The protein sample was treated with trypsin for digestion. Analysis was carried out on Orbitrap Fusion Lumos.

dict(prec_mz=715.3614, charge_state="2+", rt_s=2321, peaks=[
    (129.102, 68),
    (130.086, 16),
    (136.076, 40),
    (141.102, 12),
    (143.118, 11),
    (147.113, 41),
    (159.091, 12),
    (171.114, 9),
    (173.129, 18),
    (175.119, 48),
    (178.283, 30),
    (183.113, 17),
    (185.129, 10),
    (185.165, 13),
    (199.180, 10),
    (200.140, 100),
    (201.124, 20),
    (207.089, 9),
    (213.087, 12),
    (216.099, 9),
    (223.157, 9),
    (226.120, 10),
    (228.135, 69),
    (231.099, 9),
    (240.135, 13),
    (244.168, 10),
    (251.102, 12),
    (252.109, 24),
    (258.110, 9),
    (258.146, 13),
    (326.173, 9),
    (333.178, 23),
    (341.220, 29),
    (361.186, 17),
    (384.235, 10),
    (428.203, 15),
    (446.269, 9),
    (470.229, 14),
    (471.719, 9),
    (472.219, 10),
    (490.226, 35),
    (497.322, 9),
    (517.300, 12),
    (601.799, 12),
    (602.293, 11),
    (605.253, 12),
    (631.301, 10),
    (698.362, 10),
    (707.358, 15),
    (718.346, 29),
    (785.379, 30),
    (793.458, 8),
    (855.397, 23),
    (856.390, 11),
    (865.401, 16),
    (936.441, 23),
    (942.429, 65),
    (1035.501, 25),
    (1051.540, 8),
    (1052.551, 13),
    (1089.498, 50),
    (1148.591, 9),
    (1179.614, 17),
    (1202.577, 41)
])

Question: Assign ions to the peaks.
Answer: 175.119 y1; 361.186 y3; 490.226 y4; 605.253 y5; 855.397 y7; 428.203 y7^2; 942.429 y8; 471.719 y8^2; 1089.498 y9; 1202.577 y10; 601.799 y10^2; 228.135 b2; 341.220 b3; 472.219 y4-H2O; 200.140 a2

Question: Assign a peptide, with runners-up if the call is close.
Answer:
1. NILFSHLDEGER (confident, 99%)

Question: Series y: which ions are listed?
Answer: y1, y3, y4, y5, y7, y8, y9 and y10.

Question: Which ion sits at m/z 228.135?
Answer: The peak at m/z 228.135 is b2: the first 2 residues (NI), charge 1+.

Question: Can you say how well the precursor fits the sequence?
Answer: Error +5.9 ppm vs. calculated m/z 715.3571.